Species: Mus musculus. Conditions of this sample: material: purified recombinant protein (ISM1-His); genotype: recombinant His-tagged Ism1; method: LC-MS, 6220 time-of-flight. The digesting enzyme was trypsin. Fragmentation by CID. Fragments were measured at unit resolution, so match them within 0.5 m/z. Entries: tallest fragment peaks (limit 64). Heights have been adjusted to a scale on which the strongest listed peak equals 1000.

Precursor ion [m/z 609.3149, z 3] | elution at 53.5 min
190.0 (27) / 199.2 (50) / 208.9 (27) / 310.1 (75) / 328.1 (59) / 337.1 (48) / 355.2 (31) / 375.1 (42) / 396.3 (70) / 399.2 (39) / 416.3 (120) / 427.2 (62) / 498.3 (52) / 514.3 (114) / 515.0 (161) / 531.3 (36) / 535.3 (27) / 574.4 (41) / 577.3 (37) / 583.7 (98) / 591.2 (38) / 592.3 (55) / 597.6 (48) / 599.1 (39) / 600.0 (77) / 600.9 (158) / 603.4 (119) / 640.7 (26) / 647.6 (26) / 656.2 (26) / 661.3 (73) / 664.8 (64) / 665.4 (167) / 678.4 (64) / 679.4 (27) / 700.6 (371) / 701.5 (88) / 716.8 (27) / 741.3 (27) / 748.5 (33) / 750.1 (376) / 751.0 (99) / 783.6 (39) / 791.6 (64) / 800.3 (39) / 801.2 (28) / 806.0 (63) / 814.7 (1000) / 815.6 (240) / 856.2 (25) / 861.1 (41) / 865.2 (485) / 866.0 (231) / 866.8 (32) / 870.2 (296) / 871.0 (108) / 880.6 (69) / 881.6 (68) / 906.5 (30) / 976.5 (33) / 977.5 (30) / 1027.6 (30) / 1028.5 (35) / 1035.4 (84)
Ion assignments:
ion	m/z
y3 +RIK	416.3
y4 +D	531.3
y5 +F	678.4
y7 +DI	906.5
y10 2+ +STA	583.7
y12 2+ +AY	700.6
y13 2+ +V	750.1
y14 2+ +E	814.7
y15 2+ +T	865.2
b2 +PT	199.2
b3 +E	328.1
b4 +V	427.2
b5 +A	498.3
b6 +Y	661.3
b7 +S	748.5
b10 +TAD	1035.4
y4-NH3	514.3
b3-H2O	310.1
precursor-H2O 3+	603.4
y5 isotope	679.4
Candidate: PTEVAYSTADIFDRIK 0.99
PTMs: none | Molecular formula: C82H128N20O27 | Theoretical neutral mass: 1824.9258 Da | Matched intensity: 53% | Bond coverage: 12 of 15 | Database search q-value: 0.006 | Protein's organism: Mus musculus | Measured neutral mass: 1824.923 Da | Termini: one end was not made by the enzyme | Order not shown by the fragments: T8-A9, R14-K16